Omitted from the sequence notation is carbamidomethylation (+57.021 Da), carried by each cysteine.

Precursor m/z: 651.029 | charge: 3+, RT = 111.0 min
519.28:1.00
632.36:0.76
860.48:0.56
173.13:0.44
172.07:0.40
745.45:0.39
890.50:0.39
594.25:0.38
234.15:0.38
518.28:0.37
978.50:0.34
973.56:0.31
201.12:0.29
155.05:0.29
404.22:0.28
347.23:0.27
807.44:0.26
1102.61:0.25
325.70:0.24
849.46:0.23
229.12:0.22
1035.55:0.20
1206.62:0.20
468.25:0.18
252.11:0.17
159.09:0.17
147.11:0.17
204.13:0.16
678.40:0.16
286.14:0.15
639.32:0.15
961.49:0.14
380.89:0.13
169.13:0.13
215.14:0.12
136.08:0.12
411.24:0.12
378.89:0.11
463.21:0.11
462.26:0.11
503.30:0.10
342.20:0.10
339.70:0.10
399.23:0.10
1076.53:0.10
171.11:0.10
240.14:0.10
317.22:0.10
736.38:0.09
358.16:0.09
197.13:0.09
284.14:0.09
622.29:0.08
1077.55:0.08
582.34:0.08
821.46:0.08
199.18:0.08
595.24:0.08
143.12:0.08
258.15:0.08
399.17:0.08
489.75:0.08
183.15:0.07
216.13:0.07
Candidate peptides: {"GNPVRDPIELDLIGDISK": "99%"}
PTMs: none
Intensity explained: 67%
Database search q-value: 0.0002
Protein: Rho GDP-dissociation inhibitor 3 (NEMVEDRAFT_v1g170702, A7SHH6)
Protein positions: 79-96
Species: Nematostella vectensis
Measured neutral mass: 1950.065 Da
Order taken from the database: G1-N2, P3-D6
Peak assignments: 147.11 is y1 +K, 234.15 is y2 +S, 347.23 is y3 +I, 462.26 is y4 +D, 519.28 is y5 +G, 632.36 is y6 +I, 745.45 is y7 +L, 860.48 is y8 +D, 973.56 is y9 +L, 1102.61 is y10 +E, 890.50 is y16^2, 172.07 is b2 +GN, 639.32 is b6, 736.38 is b7 +P, 849.46 is b8 +I, 978.50 is b9 +E, 489.75 is b9^2, 1206.62 is b11 +LD, 216.13 is y2-H2O, 155.05 is b2-NH3, 622.29 is b6-NH3, 821.46 is a8, 143.12 is IG-CO internal, 169.13 is PV-CO internal, 171.11 is IG internal, 173.13 is IS-CO internal, 197.13 is PV internal, 201.12 is IS internal, 229.12 is LD internal, 286.14 is IGD internal, 342.20 is LDL internal, 358.16 is ELD internal, 399.23 is DLIG internal, 468.25 is PVRD internal, 678.40 is PVRDPI internal

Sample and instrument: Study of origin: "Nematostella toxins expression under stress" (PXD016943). Origin (species): Nematostella vectensis. Experimental condition: material: whole polyps (3 females pooled); strain: North Carolina population; treatment: control (20 °C, normal conditions). Proteolysis: trypsin. Instrument: Q Exactive, HCD.